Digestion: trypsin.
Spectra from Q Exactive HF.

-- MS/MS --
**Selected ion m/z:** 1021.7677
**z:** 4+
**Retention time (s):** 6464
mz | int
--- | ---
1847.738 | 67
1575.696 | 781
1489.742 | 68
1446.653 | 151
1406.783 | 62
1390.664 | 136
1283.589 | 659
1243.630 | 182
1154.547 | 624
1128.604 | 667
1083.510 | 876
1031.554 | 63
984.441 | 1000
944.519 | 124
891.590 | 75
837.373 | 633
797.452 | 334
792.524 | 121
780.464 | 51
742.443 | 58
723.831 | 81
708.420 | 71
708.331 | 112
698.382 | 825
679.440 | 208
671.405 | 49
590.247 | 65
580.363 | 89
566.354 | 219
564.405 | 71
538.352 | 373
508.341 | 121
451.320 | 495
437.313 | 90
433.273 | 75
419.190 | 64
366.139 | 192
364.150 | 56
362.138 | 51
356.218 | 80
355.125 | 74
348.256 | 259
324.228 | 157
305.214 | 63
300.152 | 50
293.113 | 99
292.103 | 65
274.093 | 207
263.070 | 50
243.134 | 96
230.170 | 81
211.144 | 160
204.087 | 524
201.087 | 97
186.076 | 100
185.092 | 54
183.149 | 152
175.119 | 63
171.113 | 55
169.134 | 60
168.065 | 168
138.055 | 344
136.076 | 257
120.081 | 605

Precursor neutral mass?
A neutral mass of 4083.042 Da follows from (m/z − 1.00728) × 4.

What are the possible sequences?
[TMTpro]-QC[Carbamidomethyl]DEFVAEYEPLLLEILVEVM[Oxidation]DPSFVC[Carbamidomethyl]SK[TMTpro]
ID confidence: 0.99

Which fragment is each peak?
{"120.081": "F immonium", "136.076": "Y immonium", "171.113": "int. VA", "183.149": "int. PL-CO", "185.092": "int. PS", "201.087": "int. AE", "211.144": "int. PL", "243.134": "int. LE", "263.070": "int. M[Oxidation]D", "293.113": "int. EY", "305.214": "intact tag", "324.228": "int. PLL", "356.218": "int. LLE", "362.138": "int. VM[Oxidation]D", "364.150": "int. AEY", "433.273": "b1", "437.313": "int. PLLL", "451.320": "y1", "538.352": "y2", "566.354": "int. PLLLE", "679.440": "int. PLLLEI", "698.382": "y3", "708.331": "b3", "797.452": "y4", "837.373": "b4", "944.519": "y5", "984.441": "b5", "1031.554": "y6", "1083.510": "b6", "1128.604": "y7", "1154.547": "b7", "1243.630": "y8", "1283.589": "b8", "1390.664": "y9", "1446.653": "b9", "1489.742": "y10", "1575.696": "b10"}

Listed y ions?
y1, y2, y3, y4, y5, y6, y7, y8, y9 and y10.

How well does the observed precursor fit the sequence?
We calculate m/z 1021.7680, so the error is -0.3 ppm.

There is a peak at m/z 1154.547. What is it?
Peak m/z 1154.547 -> b7: the first 7 residues (QCDEFVA), charge 1+.